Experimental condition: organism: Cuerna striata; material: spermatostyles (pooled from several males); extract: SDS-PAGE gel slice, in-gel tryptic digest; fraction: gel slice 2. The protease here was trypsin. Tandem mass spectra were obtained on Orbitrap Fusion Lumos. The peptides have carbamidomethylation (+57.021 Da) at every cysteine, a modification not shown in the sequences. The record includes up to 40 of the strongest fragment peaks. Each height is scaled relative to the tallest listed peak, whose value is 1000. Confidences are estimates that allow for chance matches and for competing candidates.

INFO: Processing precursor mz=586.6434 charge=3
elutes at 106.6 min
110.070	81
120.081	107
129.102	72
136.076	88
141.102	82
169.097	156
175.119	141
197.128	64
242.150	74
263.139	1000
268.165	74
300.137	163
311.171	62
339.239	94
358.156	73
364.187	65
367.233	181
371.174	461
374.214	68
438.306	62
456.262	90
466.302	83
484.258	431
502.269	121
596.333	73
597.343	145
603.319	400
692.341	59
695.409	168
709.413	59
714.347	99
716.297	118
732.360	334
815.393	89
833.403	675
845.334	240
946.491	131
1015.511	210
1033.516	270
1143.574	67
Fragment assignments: y1 +R at 175.119 | y3 +QA at 374.214 | y4 +Q at 502.269 | y5 +T at 603.319 | y6 +E at 732.360 | y7 +T at 833.403 | y8 +L at 946.491 | y9 +S at 1033.516 | b2 +PA at 169.097 | b3 +M at 300.137 | b4 +A at 371.174 | b5 +I at 484.258 | b6 +L at 597.343 | y6-H2O at 714.347 | y7-H2O at 815.393 | y9-H2O at 1015.511 | y10-H2O at 1143.574 | a2 at 141.102 | a5 at 456.262 | internal-LQ at 242.150
Proposed peptide: PAMAILQSLTETQQAR (confident)
PTMs: none; Elemental formula: C74H128N22O25S; Calculated mass: 1756.9142 Da; Mass error: -3.3 ppm; Cleavages seen: 13 of 15; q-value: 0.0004; Neutral mass: 1756.908 Da; Termini: one end was not made by the enzyme